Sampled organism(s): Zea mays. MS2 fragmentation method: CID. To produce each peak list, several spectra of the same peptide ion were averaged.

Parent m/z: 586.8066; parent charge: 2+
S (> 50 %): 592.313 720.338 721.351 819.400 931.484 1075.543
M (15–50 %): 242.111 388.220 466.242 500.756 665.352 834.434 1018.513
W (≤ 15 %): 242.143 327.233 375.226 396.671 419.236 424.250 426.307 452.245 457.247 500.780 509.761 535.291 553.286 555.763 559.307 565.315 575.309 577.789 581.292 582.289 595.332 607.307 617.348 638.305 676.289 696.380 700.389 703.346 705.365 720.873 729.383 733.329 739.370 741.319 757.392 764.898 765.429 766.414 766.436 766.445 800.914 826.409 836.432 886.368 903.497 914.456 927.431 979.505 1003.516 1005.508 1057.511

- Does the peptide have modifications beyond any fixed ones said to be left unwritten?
  No, none to report.

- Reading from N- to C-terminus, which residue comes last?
  Arginine, R.

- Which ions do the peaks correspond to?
  388.220 is y4, 535.291 is y5, 592.313 is y6, 721.351 is y7, 834.434 is y8, 931.484 is y9, 466.242 is y9++, 1018.513 is y10, 509.761 is y10++, 1075.543 is y11, 242.111 is b3, 452.245 is b5, 581.292 is b6, 638.305 is b7, 703.346 is y7-H2O, 914.456 is y9-NH3, 457.247 is y9-H2O++, 500.756 is y10-H2O++, 1057.511 is y11-H2O, 424.250 is a5, 553.286 is a6, 577.789 is p-H2O++

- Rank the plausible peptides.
  PGSPIEGFGVGR (confidence 99%)

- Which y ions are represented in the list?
  y4, y5, y6, y7, y8, y9, y10 and y11.